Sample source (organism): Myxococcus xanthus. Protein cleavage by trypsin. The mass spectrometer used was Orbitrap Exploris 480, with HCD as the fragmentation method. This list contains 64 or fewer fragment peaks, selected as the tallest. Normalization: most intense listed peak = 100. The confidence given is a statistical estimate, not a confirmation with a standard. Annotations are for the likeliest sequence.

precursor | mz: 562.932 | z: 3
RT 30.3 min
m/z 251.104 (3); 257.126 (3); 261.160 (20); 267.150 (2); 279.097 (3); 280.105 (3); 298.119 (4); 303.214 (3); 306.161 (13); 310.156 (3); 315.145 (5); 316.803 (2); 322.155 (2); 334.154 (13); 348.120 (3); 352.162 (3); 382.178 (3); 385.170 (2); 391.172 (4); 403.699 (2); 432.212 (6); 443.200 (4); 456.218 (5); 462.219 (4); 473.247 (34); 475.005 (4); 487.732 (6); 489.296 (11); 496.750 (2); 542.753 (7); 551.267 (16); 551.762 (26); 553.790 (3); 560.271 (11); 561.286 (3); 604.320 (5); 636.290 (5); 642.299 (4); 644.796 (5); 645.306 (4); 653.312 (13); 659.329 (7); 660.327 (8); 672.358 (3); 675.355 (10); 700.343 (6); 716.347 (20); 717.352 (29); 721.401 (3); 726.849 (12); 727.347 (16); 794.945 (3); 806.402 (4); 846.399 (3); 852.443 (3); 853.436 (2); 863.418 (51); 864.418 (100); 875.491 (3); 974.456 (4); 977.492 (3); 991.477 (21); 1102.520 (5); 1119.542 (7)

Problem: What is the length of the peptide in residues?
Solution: Its length is 13 residues.

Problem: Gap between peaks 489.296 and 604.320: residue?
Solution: Measured gap 115.024 versus residue mass 115.027: a match to aspartate (D).

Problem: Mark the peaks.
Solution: 303.214 -> y2 +KR; 489.296 -> y3 +W; 604.320 -> y4 +D; 675.355 -> y5 +A; 806.402 -> y6 +M; 403.699 -> y6(2+); 863.418 -> y7 +G; 432.212 -> y7(2+); 991.477 -> y8 +Q; 1119.542 -> y9 +Q; 560.271 -> y9(2+); 653.312 -> y10(2+) +W; 726.849 -> y11(2+) +F; 382.178 -> b3 +SFF; 846.399 -> y7-NH3; 974.456 -> y8-NH3; 487.732 -> y8-NH3(2+); 1102.520 -> y9-NH3; 551.267 -> y9-H2O(2+); 551.762 -> y9-NH3(2+); 644.796 -> y10-NH3(2+); 443.200 -> int WQQ; 727.347 -> y11(2+) iso1

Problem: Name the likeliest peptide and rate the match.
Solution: SFFWQQGMADWKR
Reliability: 99%

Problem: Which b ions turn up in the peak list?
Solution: b3.

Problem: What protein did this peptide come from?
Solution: AgmX/PglI C-terminal domain-containing protein (HNV28_16350, A0A7Y4IIS8), residues 145 to 157; number of other genes with the same peptide: 1.